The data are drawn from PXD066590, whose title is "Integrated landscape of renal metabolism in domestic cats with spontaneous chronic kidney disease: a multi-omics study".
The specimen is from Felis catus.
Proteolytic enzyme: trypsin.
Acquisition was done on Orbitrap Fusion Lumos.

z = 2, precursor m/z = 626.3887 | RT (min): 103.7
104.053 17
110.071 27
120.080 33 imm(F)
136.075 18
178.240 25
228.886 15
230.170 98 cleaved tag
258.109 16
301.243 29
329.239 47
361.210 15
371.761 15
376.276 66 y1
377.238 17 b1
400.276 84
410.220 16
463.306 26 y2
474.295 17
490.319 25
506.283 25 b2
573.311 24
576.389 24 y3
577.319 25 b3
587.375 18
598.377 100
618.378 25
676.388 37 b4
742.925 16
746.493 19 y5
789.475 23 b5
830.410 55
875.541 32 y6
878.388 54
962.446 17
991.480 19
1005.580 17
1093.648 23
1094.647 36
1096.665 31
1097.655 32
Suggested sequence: (tmt)-FEAVLSK(tmt) (high, 99%)
Elemental formula: C53[13C]8H100N10[15N]2O15 | Precursor error: -0.9 ppm | Matched intensity: 34% | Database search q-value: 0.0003 | Species: Felis catus | Neutral mass: 1250.763 Da